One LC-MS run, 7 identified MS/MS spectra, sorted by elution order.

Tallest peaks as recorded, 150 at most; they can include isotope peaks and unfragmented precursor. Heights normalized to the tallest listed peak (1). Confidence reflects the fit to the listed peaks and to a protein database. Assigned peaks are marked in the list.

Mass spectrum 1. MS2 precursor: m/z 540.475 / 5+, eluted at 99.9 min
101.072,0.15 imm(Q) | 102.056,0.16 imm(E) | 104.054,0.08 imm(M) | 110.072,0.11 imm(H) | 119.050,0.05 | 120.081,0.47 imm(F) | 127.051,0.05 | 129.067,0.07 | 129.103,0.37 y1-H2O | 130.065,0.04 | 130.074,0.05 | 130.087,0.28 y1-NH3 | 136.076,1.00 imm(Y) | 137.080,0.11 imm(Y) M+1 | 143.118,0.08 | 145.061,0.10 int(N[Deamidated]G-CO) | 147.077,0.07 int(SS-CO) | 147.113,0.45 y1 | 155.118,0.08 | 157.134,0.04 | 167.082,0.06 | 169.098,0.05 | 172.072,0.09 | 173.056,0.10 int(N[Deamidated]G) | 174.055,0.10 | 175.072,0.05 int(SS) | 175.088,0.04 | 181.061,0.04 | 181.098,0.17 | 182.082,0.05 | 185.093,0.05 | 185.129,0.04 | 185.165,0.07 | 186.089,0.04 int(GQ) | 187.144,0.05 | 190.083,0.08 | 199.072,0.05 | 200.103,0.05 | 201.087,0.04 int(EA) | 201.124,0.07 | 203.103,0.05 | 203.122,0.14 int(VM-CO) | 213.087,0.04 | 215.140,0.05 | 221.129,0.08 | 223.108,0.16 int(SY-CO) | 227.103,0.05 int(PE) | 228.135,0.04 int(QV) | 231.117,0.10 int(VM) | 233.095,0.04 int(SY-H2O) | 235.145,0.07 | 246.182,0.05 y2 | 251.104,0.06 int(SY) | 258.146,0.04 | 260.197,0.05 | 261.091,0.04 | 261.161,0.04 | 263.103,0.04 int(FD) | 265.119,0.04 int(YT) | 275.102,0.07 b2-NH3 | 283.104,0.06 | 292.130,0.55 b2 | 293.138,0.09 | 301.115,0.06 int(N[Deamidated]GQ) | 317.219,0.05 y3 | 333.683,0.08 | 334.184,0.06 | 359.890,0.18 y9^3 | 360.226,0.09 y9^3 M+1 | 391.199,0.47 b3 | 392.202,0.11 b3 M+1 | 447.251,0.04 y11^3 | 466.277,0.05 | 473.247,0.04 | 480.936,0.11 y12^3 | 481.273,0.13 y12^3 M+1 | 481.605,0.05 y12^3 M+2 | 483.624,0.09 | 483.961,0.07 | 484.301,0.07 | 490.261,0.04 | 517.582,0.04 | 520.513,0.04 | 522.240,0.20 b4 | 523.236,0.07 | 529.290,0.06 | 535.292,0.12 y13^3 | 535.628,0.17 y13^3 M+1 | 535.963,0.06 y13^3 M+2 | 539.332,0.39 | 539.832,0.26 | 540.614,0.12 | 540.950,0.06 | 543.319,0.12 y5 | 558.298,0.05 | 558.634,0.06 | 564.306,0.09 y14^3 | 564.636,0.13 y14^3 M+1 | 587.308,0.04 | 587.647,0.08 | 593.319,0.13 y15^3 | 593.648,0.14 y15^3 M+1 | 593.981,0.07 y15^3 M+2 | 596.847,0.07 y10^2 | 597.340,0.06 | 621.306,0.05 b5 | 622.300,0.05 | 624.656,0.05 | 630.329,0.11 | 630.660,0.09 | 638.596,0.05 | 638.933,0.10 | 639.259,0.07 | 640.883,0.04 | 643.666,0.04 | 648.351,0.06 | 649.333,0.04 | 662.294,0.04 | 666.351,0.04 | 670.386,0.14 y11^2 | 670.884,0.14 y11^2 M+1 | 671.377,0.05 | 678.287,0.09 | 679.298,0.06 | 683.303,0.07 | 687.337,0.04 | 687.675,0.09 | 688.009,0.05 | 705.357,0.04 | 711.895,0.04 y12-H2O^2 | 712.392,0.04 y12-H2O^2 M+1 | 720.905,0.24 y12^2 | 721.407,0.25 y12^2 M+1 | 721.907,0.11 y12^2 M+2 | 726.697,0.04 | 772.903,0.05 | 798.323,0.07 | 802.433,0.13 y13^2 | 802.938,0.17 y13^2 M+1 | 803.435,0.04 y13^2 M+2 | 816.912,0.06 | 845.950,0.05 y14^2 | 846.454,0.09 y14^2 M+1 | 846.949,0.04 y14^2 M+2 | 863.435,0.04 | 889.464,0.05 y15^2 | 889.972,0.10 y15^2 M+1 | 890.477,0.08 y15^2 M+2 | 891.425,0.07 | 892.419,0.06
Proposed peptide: YQVMVN[Deamidated]GQSSYTFDHRIKPEAVK - fairly high; alternatively YQVMVNGQ[Deamidated]SSYTFDHRIKPEAVK - very low
Intensity explained: 62%
Observed mass: 2697.339 Da

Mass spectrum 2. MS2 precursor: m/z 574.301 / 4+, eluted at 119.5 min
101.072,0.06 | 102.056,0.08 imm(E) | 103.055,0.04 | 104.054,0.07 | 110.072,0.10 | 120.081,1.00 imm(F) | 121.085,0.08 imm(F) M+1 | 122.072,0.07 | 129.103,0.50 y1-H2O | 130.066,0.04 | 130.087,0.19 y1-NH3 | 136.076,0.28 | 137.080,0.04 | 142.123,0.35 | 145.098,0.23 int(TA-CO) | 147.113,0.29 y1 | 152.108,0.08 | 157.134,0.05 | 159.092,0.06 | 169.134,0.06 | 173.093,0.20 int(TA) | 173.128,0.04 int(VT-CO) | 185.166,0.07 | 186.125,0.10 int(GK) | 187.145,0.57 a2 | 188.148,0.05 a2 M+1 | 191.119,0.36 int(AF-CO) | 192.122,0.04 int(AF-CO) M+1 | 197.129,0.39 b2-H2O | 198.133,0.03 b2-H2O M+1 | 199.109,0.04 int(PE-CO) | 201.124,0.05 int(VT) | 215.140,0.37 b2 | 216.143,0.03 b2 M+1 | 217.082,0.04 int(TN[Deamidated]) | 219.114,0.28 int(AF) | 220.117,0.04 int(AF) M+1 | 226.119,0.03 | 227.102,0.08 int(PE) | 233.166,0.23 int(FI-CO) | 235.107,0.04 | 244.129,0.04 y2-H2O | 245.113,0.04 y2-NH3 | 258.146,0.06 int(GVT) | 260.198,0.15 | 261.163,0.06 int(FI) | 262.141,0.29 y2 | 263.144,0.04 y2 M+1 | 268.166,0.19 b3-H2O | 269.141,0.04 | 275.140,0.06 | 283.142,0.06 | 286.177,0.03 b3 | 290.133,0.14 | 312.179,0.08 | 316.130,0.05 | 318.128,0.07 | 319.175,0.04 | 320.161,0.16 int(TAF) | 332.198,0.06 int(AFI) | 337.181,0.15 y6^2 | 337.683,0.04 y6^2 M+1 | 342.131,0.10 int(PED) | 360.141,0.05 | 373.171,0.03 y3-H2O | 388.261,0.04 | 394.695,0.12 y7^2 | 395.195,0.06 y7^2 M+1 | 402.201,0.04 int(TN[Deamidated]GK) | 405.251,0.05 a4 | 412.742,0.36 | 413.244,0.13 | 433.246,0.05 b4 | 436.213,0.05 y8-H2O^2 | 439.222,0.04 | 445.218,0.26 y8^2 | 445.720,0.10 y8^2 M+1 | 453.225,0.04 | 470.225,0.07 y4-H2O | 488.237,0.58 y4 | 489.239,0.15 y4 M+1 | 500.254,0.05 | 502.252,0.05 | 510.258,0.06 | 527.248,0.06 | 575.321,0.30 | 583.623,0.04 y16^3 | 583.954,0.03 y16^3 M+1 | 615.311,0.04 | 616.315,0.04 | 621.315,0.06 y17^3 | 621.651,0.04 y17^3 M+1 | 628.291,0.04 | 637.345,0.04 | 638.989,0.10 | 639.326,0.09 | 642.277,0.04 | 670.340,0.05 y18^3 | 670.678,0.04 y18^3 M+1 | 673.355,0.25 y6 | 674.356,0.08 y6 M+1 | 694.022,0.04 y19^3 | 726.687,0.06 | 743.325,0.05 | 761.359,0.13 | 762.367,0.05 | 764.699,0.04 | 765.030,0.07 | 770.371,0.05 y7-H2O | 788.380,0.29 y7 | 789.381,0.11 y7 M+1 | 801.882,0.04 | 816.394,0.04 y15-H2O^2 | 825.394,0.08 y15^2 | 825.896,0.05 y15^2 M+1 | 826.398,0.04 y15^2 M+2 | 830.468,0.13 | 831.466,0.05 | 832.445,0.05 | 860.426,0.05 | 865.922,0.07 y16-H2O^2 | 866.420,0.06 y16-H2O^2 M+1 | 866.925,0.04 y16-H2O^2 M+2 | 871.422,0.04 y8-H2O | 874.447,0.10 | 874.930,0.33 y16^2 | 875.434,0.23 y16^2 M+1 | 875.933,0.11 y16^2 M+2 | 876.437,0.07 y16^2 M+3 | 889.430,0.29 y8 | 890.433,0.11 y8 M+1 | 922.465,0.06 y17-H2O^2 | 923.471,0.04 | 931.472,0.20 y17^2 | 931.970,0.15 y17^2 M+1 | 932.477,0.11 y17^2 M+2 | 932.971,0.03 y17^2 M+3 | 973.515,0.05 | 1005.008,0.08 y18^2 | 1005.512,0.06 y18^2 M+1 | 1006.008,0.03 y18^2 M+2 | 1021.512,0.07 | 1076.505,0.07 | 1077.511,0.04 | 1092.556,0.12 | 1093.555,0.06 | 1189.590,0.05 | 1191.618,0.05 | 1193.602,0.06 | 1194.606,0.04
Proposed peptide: ITAFIVERDFGGVTN[Deamidated]GKPEDK - high
Intensity explained: 69%
Observed mass: 2293.175 Da

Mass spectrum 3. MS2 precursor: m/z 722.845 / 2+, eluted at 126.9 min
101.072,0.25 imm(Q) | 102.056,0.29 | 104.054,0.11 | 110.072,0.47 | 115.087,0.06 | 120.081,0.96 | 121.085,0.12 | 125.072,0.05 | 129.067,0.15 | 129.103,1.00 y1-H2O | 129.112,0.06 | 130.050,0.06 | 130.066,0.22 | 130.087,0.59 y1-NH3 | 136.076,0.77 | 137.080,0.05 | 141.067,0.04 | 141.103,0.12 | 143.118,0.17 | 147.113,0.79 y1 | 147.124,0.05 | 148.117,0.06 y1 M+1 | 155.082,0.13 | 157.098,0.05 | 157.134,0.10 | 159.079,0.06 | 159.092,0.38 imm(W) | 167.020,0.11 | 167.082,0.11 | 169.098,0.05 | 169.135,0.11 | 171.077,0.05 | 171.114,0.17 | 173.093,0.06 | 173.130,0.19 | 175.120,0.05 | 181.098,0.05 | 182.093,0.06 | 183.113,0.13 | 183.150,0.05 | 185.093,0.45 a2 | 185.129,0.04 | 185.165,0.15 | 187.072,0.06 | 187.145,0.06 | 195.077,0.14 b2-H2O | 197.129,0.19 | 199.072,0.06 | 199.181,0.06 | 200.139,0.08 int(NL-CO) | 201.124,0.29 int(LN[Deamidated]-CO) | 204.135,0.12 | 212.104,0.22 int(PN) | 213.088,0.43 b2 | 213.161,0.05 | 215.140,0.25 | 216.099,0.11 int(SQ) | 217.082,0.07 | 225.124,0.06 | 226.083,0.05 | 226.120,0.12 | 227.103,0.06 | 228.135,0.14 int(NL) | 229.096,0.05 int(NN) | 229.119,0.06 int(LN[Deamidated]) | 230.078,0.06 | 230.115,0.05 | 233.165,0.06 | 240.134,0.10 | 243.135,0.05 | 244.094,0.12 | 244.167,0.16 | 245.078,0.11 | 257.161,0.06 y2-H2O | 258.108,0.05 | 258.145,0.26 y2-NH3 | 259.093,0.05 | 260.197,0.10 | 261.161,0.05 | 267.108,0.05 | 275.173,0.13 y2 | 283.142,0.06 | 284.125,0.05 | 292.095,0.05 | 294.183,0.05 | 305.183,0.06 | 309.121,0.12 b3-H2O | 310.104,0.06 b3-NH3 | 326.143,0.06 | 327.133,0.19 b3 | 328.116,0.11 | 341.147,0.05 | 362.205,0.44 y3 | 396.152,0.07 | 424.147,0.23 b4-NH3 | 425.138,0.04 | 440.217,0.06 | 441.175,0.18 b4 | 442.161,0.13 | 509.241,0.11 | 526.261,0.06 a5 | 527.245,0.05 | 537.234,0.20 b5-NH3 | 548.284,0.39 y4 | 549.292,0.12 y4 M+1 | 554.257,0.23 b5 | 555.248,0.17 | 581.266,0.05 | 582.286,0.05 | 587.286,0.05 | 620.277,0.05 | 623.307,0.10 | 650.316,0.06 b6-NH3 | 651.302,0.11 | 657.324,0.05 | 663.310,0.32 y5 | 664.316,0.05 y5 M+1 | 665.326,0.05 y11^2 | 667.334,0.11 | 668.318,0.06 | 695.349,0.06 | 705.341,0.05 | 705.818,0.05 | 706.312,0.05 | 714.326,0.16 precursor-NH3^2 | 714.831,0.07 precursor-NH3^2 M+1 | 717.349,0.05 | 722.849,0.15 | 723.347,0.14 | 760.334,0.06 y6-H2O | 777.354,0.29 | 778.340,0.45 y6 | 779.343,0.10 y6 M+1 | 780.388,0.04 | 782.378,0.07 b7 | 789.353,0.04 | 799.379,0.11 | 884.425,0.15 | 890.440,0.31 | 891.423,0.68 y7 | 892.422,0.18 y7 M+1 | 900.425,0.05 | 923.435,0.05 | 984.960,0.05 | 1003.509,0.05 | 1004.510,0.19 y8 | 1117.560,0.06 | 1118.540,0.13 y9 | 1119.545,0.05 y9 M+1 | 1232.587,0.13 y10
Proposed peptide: DPNNLLN[Deamidated]DWSQK - high
Intensity explained: 48%
Observed mass: 1443.675 Da

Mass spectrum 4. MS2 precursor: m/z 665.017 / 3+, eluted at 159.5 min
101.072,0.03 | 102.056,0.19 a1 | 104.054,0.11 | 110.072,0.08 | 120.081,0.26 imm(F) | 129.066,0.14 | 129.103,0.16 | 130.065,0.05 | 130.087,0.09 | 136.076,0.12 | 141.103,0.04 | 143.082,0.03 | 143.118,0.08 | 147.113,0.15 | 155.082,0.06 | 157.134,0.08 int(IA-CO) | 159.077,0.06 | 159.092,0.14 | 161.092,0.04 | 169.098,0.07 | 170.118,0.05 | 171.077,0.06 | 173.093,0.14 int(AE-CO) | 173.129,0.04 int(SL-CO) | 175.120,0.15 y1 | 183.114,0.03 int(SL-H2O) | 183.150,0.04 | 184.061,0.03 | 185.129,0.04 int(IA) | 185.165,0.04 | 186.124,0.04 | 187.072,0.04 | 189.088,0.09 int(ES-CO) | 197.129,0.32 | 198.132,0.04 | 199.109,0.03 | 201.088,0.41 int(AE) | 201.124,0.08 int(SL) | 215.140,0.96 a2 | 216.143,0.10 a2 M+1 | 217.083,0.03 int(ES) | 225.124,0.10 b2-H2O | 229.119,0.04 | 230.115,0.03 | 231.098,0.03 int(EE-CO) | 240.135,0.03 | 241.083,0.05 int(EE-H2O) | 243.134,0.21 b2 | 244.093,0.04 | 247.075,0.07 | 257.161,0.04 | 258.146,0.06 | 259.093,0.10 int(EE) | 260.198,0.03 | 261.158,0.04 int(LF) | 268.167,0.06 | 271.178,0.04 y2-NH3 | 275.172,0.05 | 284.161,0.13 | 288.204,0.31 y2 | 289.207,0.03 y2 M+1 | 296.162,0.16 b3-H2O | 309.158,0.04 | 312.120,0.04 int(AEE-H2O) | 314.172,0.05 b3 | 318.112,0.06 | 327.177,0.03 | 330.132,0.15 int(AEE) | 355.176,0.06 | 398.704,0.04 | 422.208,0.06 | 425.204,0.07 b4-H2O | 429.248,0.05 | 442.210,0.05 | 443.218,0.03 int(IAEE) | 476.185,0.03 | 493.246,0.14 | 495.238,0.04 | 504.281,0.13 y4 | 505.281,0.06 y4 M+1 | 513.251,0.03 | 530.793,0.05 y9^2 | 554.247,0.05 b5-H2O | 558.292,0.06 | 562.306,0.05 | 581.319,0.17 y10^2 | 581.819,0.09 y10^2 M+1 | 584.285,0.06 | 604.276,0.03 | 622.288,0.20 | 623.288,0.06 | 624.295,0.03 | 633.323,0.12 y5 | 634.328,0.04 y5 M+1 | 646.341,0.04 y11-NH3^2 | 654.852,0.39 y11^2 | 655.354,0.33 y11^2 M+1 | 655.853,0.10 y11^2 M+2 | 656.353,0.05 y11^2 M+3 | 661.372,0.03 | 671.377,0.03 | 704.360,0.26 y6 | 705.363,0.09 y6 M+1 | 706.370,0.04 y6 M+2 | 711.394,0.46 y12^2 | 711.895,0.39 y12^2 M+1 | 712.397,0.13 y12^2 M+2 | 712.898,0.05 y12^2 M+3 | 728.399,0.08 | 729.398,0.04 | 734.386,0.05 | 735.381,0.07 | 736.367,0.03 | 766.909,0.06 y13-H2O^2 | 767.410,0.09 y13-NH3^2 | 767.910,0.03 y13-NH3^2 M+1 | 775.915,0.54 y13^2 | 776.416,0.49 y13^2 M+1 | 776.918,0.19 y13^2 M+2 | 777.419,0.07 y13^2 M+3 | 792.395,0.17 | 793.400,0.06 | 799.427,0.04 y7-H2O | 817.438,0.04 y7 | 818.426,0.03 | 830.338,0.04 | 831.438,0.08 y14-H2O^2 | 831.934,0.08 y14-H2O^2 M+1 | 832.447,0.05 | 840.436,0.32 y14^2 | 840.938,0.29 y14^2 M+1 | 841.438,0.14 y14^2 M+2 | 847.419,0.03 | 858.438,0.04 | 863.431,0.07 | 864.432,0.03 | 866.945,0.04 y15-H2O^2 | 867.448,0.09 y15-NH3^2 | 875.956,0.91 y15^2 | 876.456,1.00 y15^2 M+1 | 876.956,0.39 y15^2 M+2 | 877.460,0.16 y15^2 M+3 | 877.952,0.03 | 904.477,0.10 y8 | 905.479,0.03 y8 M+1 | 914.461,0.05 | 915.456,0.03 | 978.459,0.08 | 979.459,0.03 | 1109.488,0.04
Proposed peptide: EIAEELFTRSLAESELR - high
Intensity explained: 71%
Observed mass: 1992.029 Da

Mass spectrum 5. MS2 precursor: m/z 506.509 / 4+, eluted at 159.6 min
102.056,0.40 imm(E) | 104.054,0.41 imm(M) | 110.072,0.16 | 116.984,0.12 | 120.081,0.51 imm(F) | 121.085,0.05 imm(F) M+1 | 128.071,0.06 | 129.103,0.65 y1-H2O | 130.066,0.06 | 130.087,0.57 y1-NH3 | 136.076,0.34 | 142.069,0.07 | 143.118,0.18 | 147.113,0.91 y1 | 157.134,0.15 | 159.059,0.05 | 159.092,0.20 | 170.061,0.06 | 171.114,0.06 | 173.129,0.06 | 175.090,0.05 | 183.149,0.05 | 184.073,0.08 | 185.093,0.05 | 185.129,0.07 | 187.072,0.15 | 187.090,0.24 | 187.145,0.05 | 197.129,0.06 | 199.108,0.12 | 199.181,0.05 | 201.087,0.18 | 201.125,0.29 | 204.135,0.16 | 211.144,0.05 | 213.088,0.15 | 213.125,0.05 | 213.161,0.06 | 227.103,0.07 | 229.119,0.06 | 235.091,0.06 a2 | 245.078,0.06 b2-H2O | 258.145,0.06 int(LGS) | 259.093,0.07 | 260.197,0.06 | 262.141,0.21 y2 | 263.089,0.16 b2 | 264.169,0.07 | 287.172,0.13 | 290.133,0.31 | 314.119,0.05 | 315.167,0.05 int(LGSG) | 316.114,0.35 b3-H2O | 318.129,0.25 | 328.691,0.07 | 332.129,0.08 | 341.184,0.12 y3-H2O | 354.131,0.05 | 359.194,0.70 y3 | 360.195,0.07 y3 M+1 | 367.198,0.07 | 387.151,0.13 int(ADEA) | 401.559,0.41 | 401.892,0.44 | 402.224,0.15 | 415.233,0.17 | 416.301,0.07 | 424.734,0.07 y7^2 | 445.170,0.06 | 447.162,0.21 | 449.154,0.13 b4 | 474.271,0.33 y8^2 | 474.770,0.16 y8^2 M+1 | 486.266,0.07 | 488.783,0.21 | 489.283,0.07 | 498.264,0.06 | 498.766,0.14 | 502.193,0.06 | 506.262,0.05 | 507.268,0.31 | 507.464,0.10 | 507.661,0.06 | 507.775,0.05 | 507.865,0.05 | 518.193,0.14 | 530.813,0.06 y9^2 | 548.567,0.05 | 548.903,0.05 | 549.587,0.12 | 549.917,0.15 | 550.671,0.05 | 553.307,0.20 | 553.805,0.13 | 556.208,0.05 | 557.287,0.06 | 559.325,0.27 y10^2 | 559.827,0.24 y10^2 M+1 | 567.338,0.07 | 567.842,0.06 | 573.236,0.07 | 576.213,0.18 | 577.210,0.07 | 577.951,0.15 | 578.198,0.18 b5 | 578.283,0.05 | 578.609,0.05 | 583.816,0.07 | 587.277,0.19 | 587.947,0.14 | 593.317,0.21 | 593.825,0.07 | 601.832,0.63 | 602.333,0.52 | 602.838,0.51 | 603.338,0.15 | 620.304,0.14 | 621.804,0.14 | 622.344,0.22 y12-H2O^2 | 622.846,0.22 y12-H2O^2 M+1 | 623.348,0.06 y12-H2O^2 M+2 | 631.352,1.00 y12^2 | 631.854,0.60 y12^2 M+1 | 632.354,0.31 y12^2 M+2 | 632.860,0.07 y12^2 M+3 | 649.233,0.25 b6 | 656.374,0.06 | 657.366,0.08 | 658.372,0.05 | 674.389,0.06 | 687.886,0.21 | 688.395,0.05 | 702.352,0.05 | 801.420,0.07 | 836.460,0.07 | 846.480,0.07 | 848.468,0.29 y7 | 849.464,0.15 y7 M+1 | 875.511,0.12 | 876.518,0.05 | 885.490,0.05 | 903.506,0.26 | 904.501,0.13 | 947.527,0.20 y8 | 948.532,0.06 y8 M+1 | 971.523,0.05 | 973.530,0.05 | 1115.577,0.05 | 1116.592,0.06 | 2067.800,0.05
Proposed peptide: MMADEALGSGLVSRVFPDK - high
Intensity explained: 43%
Observed mass: 2022.007 Da

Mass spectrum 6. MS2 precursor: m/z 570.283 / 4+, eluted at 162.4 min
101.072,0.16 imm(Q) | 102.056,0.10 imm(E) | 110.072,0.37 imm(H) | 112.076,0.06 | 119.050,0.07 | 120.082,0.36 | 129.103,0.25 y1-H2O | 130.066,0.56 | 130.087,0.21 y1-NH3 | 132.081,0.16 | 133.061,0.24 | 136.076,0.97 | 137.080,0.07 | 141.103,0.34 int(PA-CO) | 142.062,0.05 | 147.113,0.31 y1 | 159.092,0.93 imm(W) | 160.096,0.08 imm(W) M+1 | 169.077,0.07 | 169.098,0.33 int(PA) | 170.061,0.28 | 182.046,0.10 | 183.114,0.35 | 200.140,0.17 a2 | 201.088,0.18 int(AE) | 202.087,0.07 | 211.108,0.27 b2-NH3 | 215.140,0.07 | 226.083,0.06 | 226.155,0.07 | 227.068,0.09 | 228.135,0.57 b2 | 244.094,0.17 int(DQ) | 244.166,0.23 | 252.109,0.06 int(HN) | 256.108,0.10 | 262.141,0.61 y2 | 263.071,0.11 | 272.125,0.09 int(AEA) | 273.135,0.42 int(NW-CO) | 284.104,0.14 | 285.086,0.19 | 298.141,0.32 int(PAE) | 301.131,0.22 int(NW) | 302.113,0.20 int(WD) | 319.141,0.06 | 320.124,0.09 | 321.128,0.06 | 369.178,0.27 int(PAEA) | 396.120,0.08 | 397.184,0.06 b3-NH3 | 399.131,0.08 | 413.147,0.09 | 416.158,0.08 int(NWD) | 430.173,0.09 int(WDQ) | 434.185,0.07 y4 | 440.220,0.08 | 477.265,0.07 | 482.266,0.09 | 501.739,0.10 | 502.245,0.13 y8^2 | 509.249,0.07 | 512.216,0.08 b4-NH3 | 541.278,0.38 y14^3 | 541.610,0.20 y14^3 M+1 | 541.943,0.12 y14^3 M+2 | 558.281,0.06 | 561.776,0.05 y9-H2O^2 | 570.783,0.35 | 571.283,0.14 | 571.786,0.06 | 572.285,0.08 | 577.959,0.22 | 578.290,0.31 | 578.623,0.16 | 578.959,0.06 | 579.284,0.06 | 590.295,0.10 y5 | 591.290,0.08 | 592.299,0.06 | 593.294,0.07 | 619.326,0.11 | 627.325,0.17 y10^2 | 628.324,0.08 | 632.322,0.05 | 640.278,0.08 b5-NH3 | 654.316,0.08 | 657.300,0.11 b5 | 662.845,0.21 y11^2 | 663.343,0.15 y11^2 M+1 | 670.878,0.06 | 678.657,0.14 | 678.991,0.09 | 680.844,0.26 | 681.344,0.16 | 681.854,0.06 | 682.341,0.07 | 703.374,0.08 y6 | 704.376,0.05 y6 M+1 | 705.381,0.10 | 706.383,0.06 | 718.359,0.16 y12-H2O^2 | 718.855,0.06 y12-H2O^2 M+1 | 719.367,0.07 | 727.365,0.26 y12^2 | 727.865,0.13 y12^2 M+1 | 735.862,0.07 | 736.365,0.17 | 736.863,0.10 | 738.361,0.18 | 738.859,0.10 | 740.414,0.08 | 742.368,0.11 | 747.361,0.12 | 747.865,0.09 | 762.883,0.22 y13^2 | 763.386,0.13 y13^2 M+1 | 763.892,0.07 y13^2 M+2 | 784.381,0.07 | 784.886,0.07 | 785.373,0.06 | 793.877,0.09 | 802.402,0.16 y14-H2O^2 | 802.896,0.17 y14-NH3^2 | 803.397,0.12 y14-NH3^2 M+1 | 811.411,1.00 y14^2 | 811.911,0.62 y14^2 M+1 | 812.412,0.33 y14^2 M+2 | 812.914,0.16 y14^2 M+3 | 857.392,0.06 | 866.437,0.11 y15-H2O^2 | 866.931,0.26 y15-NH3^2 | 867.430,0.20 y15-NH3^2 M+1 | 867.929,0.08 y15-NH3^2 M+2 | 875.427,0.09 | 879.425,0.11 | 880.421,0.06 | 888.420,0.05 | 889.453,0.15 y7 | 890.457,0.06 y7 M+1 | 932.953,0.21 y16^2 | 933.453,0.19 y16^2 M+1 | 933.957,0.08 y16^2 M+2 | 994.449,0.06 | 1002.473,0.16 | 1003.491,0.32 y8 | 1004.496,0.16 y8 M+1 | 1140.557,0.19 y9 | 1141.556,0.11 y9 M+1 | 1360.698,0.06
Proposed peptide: INWDQPAEAIHNWIRGN[Deamidated]DK - high
Intensity explained: 58%
Observed mass: 2277.103 Da

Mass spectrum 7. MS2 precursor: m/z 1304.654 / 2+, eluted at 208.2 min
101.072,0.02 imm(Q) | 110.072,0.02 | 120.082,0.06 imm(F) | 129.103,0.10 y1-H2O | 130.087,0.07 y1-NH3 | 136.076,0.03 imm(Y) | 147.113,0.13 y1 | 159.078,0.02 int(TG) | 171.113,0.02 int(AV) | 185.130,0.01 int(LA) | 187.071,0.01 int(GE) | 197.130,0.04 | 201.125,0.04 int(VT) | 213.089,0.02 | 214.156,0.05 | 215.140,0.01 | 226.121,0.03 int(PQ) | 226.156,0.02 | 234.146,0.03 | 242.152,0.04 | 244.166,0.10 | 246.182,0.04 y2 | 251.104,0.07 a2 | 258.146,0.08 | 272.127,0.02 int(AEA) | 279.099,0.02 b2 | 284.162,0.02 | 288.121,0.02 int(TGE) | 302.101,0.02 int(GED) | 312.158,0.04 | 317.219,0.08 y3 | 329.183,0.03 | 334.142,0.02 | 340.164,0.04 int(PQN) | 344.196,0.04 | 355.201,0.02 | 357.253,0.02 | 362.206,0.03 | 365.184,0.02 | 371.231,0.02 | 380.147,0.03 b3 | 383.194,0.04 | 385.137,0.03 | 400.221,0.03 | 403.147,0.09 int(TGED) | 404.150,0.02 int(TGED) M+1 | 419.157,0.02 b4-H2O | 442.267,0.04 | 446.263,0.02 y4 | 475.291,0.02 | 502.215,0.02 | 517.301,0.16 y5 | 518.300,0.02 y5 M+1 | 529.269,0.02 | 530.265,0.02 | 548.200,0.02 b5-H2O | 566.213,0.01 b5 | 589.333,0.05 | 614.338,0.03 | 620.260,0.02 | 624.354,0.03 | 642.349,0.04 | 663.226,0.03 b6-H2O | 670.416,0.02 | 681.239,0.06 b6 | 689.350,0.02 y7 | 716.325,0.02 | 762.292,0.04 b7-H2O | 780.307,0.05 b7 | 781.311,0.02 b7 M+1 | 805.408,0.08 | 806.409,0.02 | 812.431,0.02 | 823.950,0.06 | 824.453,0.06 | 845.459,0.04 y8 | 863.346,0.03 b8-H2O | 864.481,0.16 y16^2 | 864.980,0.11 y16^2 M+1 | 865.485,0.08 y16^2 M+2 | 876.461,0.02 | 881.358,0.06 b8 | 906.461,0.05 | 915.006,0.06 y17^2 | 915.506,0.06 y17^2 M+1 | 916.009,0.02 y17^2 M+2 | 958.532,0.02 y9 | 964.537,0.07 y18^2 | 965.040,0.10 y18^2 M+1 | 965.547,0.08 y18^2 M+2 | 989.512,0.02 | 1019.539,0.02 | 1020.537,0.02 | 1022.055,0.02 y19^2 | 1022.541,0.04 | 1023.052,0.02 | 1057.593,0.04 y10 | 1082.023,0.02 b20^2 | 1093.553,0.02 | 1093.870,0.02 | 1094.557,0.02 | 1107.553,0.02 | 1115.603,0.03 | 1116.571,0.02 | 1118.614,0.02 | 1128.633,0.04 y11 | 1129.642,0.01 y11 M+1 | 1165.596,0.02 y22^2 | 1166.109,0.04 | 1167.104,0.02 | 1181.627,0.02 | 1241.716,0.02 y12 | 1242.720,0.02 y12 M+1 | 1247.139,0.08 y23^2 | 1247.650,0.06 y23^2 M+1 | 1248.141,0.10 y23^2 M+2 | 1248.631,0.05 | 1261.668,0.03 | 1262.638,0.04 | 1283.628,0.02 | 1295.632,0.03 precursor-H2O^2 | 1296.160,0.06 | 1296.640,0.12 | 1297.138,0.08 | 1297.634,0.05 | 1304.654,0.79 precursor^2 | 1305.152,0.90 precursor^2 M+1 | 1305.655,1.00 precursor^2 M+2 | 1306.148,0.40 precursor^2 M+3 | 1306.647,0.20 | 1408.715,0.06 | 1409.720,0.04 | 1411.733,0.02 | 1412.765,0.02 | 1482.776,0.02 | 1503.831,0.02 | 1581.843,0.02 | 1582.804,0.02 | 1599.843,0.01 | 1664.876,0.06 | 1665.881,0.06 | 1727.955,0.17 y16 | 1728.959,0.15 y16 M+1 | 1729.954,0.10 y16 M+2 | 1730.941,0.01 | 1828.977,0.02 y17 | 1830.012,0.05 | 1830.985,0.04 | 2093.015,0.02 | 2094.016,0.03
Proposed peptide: DYTGEDVTPQNFLAVLRGDAEAVK - high
Intensity explained: 69%
Observed mass: 2607.293 Da

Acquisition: The sample was obtained from Homo sapiens. The digesting enzyme was trypsin. How were the ions fragmented? By HCD.